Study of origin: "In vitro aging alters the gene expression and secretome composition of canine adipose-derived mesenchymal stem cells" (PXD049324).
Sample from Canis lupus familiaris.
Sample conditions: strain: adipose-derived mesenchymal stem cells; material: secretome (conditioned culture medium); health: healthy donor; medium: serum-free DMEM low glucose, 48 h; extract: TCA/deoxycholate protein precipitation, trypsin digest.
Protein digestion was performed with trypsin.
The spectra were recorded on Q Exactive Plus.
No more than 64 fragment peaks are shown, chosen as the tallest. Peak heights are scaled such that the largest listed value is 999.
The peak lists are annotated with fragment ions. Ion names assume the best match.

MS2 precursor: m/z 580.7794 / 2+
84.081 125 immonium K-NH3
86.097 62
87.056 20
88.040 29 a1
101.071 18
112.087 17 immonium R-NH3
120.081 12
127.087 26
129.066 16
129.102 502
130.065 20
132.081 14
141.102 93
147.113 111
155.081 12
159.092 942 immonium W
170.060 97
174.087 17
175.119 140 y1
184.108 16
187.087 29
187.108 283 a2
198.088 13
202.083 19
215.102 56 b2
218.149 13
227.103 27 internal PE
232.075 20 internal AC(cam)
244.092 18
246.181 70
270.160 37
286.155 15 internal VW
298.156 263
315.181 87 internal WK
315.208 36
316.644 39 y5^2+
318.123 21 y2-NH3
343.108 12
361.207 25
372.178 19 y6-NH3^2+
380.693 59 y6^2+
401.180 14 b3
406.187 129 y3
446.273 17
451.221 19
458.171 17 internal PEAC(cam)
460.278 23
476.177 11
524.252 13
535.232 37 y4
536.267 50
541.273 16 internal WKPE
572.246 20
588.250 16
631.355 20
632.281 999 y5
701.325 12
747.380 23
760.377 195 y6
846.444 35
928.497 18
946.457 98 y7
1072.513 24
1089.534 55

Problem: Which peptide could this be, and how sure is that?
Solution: {"DVWKPEAC(cam)R": "very strong"}